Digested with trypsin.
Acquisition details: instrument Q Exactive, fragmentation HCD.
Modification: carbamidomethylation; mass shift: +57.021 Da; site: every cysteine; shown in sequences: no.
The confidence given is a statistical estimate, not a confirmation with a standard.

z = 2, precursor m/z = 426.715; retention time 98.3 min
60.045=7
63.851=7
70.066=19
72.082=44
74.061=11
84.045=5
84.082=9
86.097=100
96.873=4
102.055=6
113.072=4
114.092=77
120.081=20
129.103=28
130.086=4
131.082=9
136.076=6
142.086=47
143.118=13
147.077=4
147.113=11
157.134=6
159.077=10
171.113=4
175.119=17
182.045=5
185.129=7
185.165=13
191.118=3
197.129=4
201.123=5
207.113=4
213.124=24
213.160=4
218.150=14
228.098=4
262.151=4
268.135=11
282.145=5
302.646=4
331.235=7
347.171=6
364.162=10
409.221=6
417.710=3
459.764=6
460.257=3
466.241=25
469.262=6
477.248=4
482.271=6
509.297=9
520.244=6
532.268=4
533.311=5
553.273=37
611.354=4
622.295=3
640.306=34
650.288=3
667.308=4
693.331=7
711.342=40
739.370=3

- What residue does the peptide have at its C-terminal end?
  Arginine (R)

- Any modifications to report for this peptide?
  Yes, this peptide has acetylation on the N-terminus.

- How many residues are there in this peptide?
  A total of 8 residues.

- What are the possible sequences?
  1. [Acetyl]-VASSGFSR (almost certain)

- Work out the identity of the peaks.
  {"60.045": "imm. S", "72.082": "imm. V", "114.092": "a1+", "120.081": "imm. F", "131.082": "int AS-CO", "142.086": "b1+", "159.077": "int AS", "175.119": "y1+", "185.129": "a2+", "213.124": "b2+", "262.151": "y2+", "268.135": "y5-H2O++", "282.145": "b3-H2O+", "347.171": "y7-H2O++", "409.221": "y3+", "417.710": "parent-H2O++", "466.241": "y4+", "553.273": "y5+", "622.295": "y6-H2O+", "640.306": "y6+", "693.331": "y7-H2O+", "711.342": "y7+"}

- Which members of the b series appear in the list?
  b1 and b2.

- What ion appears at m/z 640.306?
  Identity of m/z 640.306: y6+ - the last 6 residues (SSGFSR), charge 1+.